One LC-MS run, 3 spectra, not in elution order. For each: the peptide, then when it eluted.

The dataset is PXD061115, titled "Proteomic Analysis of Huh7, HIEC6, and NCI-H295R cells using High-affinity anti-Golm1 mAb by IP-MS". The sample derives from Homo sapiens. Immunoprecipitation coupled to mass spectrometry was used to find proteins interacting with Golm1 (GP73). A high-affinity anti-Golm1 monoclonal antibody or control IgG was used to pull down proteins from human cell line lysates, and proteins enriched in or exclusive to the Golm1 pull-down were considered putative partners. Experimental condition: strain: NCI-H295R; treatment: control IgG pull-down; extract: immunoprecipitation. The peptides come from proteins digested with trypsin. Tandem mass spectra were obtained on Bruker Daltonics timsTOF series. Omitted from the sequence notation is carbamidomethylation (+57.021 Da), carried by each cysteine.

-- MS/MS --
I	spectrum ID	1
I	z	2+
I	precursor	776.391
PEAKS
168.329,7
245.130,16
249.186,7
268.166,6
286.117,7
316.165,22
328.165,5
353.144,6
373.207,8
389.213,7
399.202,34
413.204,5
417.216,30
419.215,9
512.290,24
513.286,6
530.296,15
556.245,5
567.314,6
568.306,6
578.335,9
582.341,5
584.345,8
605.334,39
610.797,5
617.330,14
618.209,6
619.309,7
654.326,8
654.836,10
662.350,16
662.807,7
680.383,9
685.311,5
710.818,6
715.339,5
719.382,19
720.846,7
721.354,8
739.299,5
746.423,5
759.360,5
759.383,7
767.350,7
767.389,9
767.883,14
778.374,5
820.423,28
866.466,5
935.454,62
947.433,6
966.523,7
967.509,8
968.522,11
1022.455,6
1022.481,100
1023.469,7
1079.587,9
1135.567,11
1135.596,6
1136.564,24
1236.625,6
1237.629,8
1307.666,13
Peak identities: y5 at 605.334; y6 +N at 719.382; y7 +T at 820.423; y8 +N[+0.9840] at 935.454; y9 +S at 1022.481; y10 +L at 1135.567; y11 +T at 1236.625; y12 +A at 1307.666; y12++ at 654.326; b2 +LM at 245.130; b3 +A at 316.165; b4 +T at 417.216; b5 +L at 530.296; b6 +S at 617.330; b9 +N[+0.9840]TN at 947.433; b4-H2O at 399.202; b5-H2O at 512.290; b7-NH3 at 715.339; prec-H2O++ at 767.389; prec-NH3++ at 767.883; int(ATLS) at 373.207; y11 isotope at 1237.629
First choice: LMATLSN[+0.9840]TNPSFVR
Chance of being right: 0.99
Retention time: 23.2 min

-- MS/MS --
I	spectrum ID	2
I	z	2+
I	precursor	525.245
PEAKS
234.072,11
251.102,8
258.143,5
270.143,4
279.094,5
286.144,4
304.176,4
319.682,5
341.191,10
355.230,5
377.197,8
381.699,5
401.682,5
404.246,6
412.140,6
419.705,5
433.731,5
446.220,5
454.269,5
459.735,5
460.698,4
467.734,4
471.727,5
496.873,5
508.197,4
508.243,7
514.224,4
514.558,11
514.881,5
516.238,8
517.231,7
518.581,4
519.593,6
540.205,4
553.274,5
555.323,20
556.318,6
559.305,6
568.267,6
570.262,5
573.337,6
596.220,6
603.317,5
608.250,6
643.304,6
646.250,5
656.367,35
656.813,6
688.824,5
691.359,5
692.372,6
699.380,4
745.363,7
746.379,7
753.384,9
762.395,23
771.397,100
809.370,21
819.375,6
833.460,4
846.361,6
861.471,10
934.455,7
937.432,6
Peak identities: y3 +HGK at 341.191; y4 +I at 454.269; y5 +T at 555.323; y6 +T at 656.367; y7 +D at 771.397; y8 +Y at 934.455; y8++ at 467.734; b2 +N[+0.9840]Y at 279.094; b5 +DTT at 596.220; b7 +IH at 846.361; y6-H2O++ at 319.682; y7-H2O at 753.384; y7-H2O++ at 377.197; a2 at 251.102; prec-H2O++ at 516.238
First choice: N[+0.9840]YDTTIHGK
Chance of being right: 0.99
Retention time: 11.9 min

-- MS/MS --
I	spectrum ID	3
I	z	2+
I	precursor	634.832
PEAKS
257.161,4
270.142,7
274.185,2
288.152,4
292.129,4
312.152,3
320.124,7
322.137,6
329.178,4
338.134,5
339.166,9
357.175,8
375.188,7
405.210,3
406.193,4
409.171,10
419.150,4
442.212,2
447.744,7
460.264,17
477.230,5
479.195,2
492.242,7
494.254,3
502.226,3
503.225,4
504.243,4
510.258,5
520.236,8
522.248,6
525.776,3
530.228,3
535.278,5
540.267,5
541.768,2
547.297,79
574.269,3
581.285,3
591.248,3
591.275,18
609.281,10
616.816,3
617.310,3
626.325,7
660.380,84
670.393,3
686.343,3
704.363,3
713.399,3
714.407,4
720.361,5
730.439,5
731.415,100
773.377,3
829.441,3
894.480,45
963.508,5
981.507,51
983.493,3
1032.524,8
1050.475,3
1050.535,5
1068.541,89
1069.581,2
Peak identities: y2 +VR at 274.185; y3 +W at 460.264; y6 +TVA at 731.415; y7 +Y at 894.480; y7++ at 447.744; y8 +S at 981.507; y9 +S at 1068.541; b3 +SLS at 288.152; b4 +S at 375.188; y2-NH3 at 257.161; y6-H2O at 713.399; y8-H2O at 963.508; y9-H2O at 1050.535; y9-H2O++ at 525.776; b3-H2O at 270.142; b4-H2O at 357.175; b5-H2O at 520.236; b7-H2O at 720.361; prec-NH3++ at 626.325; int(SSY-H2O) at 320.124; int(SSY) at 338.134
First choice: SLSSYTVAWVR
Chance of being right: 0.99
Retention time: 25.5 min